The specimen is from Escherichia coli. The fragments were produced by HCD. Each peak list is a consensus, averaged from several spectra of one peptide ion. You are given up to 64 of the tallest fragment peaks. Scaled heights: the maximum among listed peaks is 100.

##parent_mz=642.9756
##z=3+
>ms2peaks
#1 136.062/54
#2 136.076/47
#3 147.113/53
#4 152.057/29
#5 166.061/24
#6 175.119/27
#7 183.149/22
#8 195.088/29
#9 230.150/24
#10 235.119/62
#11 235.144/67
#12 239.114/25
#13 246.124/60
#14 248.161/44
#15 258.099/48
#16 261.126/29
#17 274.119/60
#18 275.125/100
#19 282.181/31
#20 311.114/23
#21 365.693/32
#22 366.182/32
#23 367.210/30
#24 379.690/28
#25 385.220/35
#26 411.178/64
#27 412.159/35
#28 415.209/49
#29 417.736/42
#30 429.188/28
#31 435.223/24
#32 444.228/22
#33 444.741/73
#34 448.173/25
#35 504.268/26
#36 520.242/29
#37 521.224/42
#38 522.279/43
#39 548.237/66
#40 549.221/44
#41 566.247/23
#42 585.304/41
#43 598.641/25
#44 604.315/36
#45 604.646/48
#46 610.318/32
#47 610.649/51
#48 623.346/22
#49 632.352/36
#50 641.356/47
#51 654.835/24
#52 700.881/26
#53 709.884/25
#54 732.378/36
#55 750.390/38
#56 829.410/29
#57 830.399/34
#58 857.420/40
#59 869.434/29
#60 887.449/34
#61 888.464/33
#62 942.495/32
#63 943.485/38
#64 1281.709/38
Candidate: QYHHPLAIH(ph)LDHHTK (firm, 99%)
PTMs: phosphorylation on H9
Chemical formula: C84H124N27O24P
Theoretical neutral mass: 1925.9050 Da
Backbone bonds with an ion: 7 of 14
Stretches of unproven order: Q1-H3, P5-H9, L10-D11
Ion assignments:
* 548.237 = b(4)-18
* 411.178 = b(3)-18
* 274.119 = b(2)-18
* 147.113 = y(1)
* 610.649 = p-98(3+) iso1
* 415.209 = b(7)-18(2+)
* 136.076 = imm(Y)
* 248.161 = y(2)
* 549.221 = b(4)-17
* 522.279 = y(4)
* 750.390 = y(6)
* 943.485 = b(8)-17
* 732.378 = y(6)-18
* 412.159 = b(3)-17
* 385.220 = y(3)
* 830.399 = b(7)-17
* 942.495 = b(8)-18
* 610.318 = p-98(3+)
* 366.182 = internal LDH
* 282.181 = internal PLA
* 367.210 = y(3)-18
* 829.410 = b(7)-18
* 379.690 = b(6)-18(2+)
* 429.188 = b(3)
* 504.268 = y(4)-18
* 230.150 = y(2)-18
* 566.247 = b(4)